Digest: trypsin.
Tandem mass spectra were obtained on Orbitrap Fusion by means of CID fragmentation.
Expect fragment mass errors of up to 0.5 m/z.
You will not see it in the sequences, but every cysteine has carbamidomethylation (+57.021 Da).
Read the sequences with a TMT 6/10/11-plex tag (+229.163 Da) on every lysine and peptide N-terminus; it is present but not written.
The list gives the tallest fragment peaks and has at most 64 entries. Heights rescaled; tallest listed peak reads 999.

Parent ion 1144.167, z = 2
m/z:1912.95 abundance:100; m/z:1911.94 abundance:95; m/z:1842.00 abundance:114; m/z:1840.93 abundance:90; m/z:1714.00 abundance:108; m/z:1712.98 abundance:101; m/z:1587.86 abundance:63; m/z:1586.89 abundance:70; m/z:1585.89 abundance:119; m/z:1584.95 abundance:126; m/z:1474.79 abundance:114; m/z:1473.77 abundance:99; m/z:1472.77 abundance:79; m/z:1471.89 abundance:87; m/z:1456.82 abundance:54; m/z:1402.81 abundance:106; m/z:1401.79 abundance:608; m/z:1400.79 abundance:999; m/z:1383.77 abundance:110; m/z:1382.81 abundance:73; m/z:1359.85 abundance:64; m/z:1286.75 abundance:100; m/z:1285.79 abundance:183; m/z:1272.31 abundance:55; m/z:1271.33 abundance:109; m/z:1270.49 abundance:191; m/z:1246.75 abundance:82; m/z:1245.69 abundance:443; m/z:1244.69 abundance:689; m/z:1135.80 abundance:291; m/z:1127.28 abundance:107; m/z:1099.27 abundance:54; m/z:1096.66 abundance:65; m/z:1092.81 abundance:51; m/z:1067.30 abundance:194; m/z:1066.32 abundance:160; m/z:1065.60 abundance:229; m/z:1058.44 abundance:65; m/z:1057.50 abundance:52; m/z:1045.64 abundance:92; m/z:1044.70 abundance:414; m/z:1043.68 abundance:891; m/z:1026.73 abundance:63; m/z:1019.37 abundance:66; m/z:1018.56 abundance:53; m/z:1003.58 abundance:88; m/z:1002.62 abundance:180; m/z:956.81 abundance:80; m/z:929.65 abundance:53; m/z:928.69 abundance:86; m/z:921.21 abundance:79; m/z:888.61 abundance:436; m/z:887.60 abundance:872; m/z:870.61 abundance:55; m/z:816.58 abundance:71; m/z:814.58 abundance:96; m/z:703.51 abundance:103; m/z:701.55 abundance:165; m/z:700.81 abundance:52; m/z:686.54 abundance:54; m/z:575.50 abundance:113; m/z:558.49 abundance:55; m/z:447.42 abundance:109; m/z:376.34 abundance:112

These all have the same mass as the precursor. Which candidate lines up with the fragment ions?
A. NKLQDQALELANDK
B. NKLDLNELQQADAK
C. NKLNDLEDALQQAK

Option C. Matching b and y ions: 8 for A, 14 for B and 25 for C.

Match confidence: very strong, 99%
Annotated peaks: 376.34 [y1], 447.42 [y2], 575.50 [y3], 703.51 [y4], 816.58 [y5], 887.60 [y6], 1002.62 [y7], 1244.69 [y9], 1359.85 [y10], 1473.77 [y11], 701.55 [b2], 814.58 [b3], 928.69 [b4], 1043.68 [b5], 1285.79 [b7], 1400.79 [b8], 1471.89 [b9], 1584.95 [b10], 1712.98 [b11], 1840.93 [b12], 921.21 [b12++], 956.81 [b13++], 558.49 [y3-NH3], 686.54 [y4-NH3], 870.61 [y6-NH3], 1456.82 [y11-NH3], 1026.73 [b5-NH3], 1382.81 [b8-H2O], 1383.77 [b8-NH3], 888.61 [y6 13C], 929.65 [b4 13C], 1003.58 [y7 13C], 1044.70 [b5 13C], 1245.69 [y9 13C], 1286.75 [b7 13C], 1401.79 [b8 13C], 1472.77 [b9 13C], 1474.79 [y11 13C], 1585.89 [b10 13C], 1714.00 [b11 13C], 1842.00 [b12 13C]